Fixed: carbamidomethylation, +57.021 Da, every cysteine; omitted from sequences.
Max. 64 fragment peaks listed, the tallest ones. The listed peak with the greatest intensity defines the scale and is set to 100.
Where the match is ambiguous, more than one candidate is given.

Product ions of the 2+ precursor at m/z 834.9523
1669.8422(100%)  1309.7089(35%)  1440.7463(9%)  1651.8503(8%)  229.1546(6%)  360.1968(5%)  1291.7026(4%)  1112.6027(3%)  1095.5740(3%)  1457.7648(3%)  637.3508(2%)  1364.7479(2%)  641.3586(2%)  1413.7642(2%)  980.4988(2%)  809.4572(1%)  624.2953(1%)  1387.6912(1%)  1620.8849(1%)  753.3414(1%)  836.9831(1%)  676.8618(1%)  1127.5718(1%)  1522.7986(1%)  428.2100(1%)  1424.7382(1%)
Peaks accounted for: y2 +PL (229.1546) | y3 +M (360.1968) | b8 (809.4572) | b11 +TGQ (1095.5740) | b12 +K(+86.04) (1309.7089) | b13 +M (1440.7463) | y8-NH3 (980.4988) | b5-H2O (428.2100) | b12-H2O (1291.7026)
Ranked matches:
1) TASSVLLHTGQK(+86.04)MPL (0.40)
Precursor neutral mass: 1667.890 Da

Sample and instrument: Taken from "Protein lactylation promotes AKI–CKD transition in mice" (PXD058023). The material is from Mus musculus. The sample: material: kidney. The peptides come from proteins digested with trypsin. The measurements were made on timsTOF Pro. Multiply charged fragments may be listed at their singly charged m/z, since the data were charge-deconvoluted.